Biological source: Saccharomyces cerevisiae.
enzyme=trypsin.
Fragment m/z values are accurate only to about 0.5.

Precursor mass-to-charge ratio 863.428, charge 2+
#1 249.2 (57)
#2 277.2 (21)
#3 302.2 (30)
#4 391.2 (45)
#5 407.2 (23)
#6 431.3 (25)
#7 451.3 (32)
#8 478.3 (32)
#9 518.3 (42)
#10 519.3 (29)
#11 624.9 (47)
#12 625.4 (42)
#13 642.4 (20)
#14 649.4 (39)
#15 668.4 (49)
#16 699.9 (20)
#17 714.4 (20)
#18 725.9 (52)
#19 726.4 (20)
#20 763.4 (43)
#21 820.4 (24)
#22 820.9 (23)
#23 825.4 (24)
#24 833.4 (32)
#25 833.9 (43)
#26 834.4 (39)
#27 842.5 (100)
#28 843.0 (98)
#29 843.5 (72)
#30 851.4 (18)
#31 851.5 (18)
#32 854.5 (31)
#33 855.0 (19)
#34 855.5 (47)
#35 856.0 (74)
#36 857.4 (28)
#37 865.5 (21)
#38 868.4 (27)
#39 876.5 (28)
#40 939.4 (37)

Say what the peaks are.
y4	518.3
y5 +M	649.4
y6 +N	763.4
y7 +L	876.5
y10^2 +PFQ	624.9
y11^2 +S	668.4
b2 +IY	277.2
b3 +N	391.2
b4 +S	478.3
a2	249.2
p-18^2	854.5

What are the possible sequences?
{"IYNSPFQLNMLEEK": "99%"}

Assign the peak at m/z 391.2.
At m/z 391.2 the ion is b3, which denotes the first 3 residues (IYN), charge 1+.

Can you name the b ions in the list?
b2, b3 and b4.